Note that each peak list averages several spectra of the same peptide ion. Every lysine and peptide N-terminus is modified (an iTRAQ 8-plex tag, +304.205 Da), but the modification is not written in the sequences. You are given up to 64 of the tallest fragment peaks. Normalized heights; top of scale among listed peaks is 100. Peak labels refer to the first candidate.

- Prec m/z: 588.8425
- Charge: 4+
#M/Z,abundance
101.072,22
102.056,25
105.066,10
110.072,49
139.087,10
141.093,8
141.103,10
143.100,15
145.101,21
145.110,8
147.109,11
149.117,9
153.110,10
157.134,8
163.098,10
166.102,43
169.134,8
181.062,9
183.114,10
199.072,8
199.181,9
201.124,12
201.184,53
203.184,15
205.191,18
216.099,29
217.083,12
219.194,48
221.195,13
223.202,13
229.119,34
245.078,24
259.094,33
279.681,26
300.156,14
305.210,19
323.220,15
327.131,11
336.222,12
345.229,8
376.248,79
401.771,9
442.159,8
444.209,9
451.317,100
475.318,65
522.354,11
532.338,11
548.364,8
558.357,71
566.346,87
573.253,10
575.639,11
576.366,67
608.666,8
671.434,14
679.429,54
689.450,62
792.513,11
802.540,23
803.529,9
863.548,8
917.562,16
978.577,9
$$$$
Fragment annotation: immonium Q = 101.072 | immonium E = 102.056 | int VT-H2O = 183.114 | int ES-H2O = 199.072 | int VT = 201.124 | int SQ = 216.099 | int ES = 217.083 | int LD = 229.119 | int DE = 245.078 | int LDA = 300.156 | whole tag = 305.210 | b1 = 376.248 | int SQLD = 444.209 | y1 = 451.317 | b2 = 475.318 | b3-H2O = 558.357 | y2 = 566.346 | b3 = 576.366 | b4-H2O = 671.434 | y3 = 679.429 | b4 = 689.450 | y4 = 792.513 | b5 = 802.540 | b5 isotope = 803.529 | y5 = 863.548 | b6 = 917.562 | y6 = 978.577
Matches: {"AVTLLDESQLDALLDK": "99%"}
Modified residues: only the fixed ones
Elemental formula: C90[13C]14H178N24[15N]2O34
Monoisotopic mass: 2351.3409 Da
Explained intensity: 60%
Bond coverage: 12 of 15
Protein match: DNA helicase IV (helD, P15038)
Protein positions: 537-552
Stretches of unproven order: E7-L10

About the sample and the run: The origin of the sample is Escherichia coli. Fragmentation technique: HCD.